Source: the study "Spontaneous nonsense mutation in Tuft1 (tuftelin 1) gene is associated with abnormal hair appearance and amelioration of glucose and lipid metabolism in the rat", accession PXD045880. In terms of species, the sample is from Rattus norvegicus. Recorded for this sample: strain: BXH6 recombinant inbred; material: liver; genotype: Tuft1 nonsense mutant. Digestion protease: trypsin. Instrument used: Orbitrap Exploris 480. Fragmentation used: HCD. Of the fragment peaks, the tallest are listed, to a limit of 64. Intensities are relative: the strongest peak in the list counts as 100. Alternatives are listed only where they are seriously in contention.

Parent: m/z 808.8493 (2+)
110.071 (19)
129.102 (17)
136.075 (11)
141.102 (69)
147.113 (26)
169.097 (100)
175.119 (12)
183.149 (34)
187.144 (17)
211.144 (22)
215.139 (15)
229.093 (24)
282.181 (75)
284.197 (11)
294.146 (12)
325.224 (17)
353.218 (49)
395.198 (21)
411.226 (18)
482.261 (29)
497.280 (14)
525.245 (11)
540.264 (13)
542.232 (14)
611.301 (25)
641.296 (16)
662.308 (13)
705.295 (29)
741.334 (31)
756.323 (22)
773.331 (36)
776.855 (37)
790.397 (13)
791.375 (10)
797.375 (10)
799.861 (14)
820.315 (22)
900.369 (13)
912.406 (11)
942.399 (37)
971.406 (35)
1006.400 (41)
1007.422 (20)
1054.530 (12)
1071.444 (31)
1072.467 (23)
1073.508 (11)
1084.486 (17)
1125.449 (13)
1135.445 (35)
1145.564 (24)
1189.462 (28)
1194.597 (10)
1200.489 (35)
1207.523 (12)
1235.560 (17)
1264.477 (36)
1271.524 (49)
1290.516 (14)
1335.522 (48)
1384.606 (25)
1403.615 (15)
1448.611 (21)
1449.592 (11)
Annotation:
m/z 147.113: y(1) +K
m/z 294.146: y(2) +M[Oxidation]
m/z 395.198: y(3) +T
m/z 542.232: y(4) +M[Oxidation]
m/z 705.295: y(5) +Y
m/z 820.315: y(6) +D
m/z 1006.400: y(7) +W
m/z 1135.445: y(8) +E
m/z 1264.477: y(9) +E
m/z 1335.522: y(10) +A
m/z 1448.611: y(11) +L
m/z 773.331: y(12)++ +P
m/z 169.097: b(2) +AP
m/z 282.181: b(3) +L
m/z 353.218: b(4) +A
m/z 482.261: b(5) +E
m/z 611.301: b(6) +E
m/z 797.375: b(7) +W
m/z 912.406: b(8) +D
m/z 129.102: y(1)-H2O
m/z 641.296: y(5)-CH4SO
m/z 756.323: y(6)-CH4SO
m/z 942.399: y(7)-CH4SO
m/z 1071.444: y(8)-CH4SO
m/z 1200.489: y(9)-CH4SO
m/z 1271.524: y(10)-CH4SO
m/z 1384.606: y(11)-CH4SO
m/z 741.334: y(12)-CH4SO++
m/z 141.102: a(2)
m/z 325.224: a(4)
m/z 776.855: precursor-CH4SO++
m/z 183.149: int. PL-CO
m/z 211.144: int. PL
m/z 411.226: int. PLAE
m/z 540.264: int. PLAEE
m/z 136.075: Imm-Y
Possible sequences:
#1 APLAEEWDYM[Oxidation]TM[Oxidation]K [0.99]
Mods: oxidation on M10 and oxidation on M12 | Molecular formula: C71H105N15O24S2 | Calculated mass: 1615.6898 Da | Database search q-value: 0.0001 | Source protein: Amine oxidase [flavin-containing] B (Maob, P19643) | Position in protein: 137-149 | Taxon: Rattus norvegicus | Measured neutral mass: 1615.684 Da
Probably co-isolated: TLSTMIASDTSGDYR/2 at m/z 809.38, with y(1) 175.119, b(2) 215.139, y(8) 900.369, y(9) 971.406, y(10) 1084.486, y(13) 1403.615